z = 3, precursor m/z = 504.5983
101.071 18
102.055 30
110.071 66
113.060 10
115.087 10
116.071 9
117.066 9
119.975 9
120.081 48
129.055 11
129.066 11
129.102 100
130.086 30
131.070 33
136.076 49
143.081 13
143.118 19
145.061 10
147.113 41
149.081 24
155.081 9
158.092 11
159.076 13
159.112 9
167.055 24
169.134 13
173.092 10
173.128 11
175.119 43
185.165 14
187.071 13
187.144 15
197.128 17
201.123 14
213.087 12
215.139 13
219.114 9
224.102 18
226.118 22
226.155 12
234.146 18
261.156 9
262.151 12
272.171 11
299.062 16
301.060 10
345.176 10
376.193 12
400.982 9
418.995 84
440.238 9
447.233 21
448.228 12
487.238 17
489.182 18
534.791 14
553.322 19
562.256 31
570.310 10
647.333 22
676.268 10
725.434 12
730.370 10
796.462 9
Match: GSVEAASNAHLLQSK
Confidence: high
Other candidates: none found
Mods: none
Chemical formula: C63H106N20O23
Calculated mass: 1510.7740 Da
Explained intensity: 32%
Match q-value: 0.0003
Taxon: Homo sapiens
Observed mass: 1510.773 Da
Interpreted peaks:
129.10	y1-H2O
110.07	imm H
147.11	y1
130.09	y1-NH3
102.06	imm E
226.12	b3-H2O
234.15	y2
101.07	imm Q
534.79	y10²⁺
725.43	y6
345.18	y3-NH3
570.31	y11²⁺
173.09	y3-NH3²⁺
145.06	b2
796.46	y7
117.07	a2

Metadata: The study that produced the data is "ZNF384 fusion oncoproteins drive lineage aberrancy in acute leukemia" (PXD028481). This sample is of Homo sapiens origin. Conditions of this sample: extract: RIME chromatin immunoprecipitation. Digestion protease: trypsin. Peptides were fragmented with HCD and the spectra were recorded on Q Exactive.